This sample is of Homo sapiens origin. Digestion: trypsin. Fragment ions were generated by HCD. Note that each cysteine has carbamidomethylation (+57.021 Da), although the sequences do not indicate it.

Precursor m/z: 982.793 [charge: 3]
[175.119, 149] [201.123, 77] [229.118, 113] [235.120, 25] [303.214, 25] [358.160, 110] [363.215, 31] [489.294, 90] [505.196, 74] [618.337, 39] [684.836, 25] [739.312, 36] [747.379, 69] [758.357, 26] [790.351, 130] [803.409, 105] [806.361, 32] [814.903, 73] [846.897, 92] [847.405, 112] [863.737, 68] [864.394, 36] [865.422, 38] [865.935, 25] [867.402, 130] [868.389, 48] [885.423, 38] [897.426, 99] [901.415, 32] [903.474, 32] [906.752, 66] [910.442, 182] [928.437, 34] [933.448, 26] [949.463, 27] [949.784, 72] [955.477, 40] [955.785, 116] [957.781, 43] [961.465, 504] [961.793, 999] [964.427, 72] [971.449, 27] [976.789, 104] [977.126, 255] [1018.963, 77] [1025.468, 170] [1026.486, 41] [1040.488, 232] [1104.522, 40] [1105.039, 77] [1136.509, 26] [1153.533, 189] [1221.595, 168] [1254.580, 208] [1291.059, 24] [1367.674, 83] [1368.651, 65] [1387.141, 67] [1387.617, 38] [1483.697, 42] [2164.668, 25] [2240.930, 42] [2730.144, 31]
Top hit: VEEM[+15.9949]PHKPQKDEDLTQDYEEWKR (99%)
Modifications: oxidation on M4
Backbone bonds with an ion: 16 of 22
From protein: Origin recognition complex subunit 6 (ORC6, Q9Y5N6)
Order not shown by the fragments: V1-E2, P5-H6, P8-D11, E12-D13
Annotated peaks:
961.47 → b(16)++
977.13 → parent-NH3+++
1040.49 → y(16)++
1254.58 → y(9)+
1153.53 → y(8)+
910.44 → y(6)+
1025.47 → y(7)+
1221.60 → y(19)++
175.12 → y(1)+
790.35 → b(13)++
867.40 → b(7)+
229.12 → b(2)+
847.41 → b(14)++ iso1
358.16 → b(3)+
803.41 → b(7)-CH4SO+
976.79 → parent-H2O+++
897.43 → b(15)++
846.90 → b(14)++
489.29 → y(3)+
1367.67 → y(10)+
201.12 → a(2)+
1018.96 → b(17)++
505.20 → b(4)+
747.38 → y(5)+
863.74 → y(20)+++
906.75 → y(21)+++
1104.52 → y(17)++
618.34 → y(4)+
739.31 → b(6)+
806.36 → y(12)++
363.22 → int. PHK
1136.51 → y(8)-NH3+
303.21 → y(2)+
235.12 → int. PH